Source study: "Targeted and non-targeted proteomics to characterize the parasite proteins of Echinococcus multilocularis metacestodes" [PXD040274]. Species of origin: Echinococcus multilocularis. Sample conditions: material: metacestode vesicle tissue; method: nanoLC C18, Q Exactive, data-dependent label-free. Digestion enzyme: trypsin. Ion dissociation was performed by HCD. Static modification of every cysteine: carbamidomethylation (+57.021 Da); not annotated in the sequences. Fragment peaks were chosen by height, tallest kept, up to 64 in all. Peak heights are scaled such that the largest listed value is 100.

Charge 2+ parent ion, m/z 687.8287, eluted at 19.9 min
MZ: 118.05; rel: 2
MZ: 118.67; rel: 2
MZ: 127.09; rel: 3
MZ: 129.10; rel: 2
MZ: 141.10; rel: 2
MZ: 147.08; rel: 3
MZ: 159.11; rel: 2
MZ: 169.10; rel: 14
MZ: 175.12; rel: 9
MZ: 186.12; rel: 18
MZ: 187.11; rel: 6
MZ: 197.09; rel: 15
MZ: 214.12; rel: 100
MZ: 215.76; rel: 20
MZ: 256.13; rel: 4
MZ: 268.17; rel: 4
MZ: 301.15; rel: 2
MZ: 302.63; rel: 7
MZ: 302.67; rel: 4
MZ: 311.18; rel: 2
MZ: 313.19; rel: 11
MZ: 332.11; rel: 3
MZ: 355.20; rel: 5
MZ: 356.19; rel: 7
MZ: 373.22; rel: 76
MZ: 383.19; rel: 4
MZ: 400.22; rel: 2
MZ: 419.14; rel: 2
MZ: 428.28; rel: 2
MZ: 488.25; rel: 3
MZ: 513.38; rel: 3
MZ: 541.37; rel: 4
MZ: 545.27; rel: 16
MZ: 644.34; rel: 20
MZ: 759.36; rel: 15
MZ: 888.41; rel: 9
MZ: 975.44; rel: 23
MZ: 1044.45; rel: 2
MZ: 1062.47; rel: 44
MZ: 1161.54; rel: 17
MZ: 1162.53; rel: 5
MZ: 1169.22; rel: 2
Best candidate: VNVSSEDVGDPTR
Estimated confidence: 0.99
Also possible: none close
PTMs: none
Error: +0.4 ppm
Share of listed intensity explained: 85%
Bond coverage: 10 of 12
Source protein: Filamin (EmuJ_000859700, A0A068YFL8)
Protein's organism: Echinococcus multilocularis
Observed mass: 1373.643 Da
Annotated peaks: 159.11 -> int. VS-CO, 169.10 -> int. VS-H2O, 175.12 -> y1, 186.12 -> a2, 187.11 -> int. VS, 197.09 -> b2-NH3, 214.12 -> b2, 301.15 -> int. NVS, 313.19 -> b3, 332.11 -> int. SED, 356.19 -> y3-NH3, 373.22 -> y3, 383.19 -> b4-NH3, 400.22 -> b4, 419.14 -> int. SSED, 488.25 -> y4, 545.27 -> y5, 644.34 -> y6, 759.36 -> y7, 888.41 -> y8, 975.44 -> y9, 1044.45 -> y10-H2O, 1062.47 -> y10, 1161.54 -> y11